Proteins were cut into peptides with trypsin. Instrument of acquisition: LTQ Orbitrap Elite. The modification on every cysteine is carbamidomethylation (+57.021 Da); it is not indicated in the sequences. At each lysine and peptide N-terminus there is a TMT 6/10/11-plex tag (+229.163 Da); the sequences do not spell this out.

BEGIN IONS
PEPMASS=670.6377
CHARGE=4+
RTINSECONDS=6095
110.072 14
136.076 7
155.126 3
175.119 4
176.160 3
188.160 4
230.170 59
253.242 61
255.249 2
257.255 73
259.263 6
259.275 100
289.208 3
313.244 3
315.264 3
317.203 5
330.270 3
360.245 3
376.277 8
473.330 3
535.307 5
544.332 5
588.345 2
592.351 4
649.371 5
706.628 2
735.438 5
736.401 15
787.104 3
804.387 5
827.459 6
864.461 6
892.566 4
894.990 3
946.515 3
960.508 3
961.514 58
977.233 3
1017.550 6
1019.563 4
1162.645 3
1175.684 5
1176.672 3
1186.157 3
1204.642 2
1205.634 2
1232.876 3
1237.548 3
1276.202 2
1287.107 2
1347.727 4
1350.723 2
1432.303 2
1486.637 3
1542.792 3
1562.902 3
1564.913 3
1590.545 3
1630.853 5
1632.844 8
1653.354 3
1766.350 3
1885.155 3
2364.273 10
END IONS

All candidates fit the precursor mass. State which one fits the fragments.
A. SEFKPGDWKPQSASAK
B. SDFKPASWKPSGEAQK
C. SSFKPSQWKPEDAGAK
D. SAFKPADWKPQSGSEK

D, which is SAFKPADWKPQSGSEK. Per candidate, the matched b and y ions number 3 for A, 2 for B, 2 for C and 11 for D.

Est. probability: 99%
Ions assigned: [(230.17, "whole tag"), (289.21, "a1"), (317.20, "b1"), (360.25, "a2"), (376.28, "y1"), (535.31, "b3"), (588.35, "b7 2+"), (592.35, "y3"), (649.37, "y4"), (736.40, "y5"), (827.46, "int(PADWK)"), (864.46, "y6"), (892.57, "b4"), (961.51, "y7"), (1175.68, "b7")]